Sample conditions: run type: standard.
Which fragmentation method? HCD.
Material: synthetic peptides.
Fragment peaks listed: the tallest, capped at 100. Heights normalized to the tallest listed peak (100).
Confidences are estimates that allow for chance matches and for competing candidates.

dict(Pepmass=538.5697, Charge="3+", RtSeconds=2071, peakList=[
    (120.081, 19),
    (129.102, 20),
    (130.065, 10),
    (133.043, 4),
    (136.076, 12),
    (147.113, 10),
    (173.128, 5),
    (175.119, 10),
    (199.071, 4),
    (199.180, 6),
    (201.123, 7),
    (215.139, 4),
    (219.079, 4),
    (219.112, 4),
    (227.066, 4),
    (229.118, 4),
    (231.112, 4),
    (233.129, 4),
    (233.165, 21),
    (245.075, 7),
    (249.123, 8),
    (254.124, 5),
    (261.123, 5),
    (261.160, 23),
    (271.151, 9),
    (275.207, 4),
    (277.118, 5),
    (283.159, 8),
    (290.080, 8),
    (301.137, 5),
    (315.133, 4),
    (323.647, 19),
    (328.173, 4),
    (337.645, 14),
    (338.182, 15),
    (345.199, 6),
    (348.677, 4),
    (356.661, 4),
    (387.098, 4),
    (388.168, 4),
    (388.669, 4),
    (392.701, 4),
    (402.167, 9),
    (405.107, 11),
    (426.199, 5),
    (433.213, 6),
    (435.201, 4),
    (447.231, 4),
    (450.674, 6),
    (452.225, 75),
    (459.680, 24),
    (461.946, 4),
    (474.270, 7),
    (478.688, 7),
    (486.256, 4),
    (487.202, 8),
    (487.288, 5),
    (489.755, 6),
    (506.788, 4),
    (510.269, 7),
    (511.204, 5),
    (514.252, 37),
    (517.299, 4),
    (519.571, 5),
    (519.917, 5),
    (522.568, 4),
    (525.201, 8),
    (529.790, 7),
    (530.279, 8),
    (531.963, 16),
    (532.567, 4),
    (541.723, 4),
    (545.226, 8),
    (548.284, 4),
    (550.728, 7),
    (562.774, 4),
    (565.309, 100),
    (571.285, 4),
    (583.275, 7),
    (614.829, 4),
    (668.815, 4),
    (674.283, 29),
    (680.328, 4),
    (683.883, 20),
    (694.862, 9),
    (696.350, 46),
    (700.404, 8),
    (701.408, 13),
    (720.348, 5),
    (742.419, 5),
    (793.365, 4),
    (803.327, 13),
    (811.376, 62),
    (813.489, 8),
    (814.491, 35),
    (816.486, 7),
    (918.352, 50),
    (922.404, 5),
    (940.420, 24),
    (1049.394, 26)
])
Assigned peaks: 175.119 y1 +R | 338.182 y2 +Y | 452.225 y3 +N | 565.309 y4 +L | 283.159 y4^2+ | 696.350 y5 +M | 348.677 y5^2+ | 811.376 y6 +D | 940.420 y7 +E | 550.728 y8^2+ +C(+57.02) | 271.151 b2 +NR | 328.173 b3 +G | 514.252 b4 +W | 674.283 b5 +C(+57.02) | 337.645 b5^2+ | 803.327 b6 +E | 402.167 b6^2+ | 918.352 b7 +D | 459.680 b7^2+ | 1049.394 b8 +M | 525.201 b8^2+ | 435.201 y3-NH3 | 548.284 y4-NH3 | 793.365 y6-H2O | 922.404 y7-H2O | 541.723 y8-H2O^2+ | 254.124 b2-NH3 | 450.674 b7-H2O^2+ | 486.256 a4 | 532.567 precursor-H2O^3+ | 227.066 int(ED-H2O) | 245.075 int(ED) | 290.080 int(C(+57.02)E) | 387.098 int(C(+57.02)ED-H2O) | 405.107 int(C(+57.02)ED) | 133.043 imm. C(cam) | 136.076 imm. Y
First choice: NRGWC(+57.02)EDMLNYR (very high)
Modified residues: carbamidomethylation on C5 | Chemical formula: C67H100N22O21S2 | Theoretical neutral mass: 1612.6875 Da | Mass error: -0.1 ppm | Cleavages seen: 10 of 11 | Order not shown by the fragments: N1-R2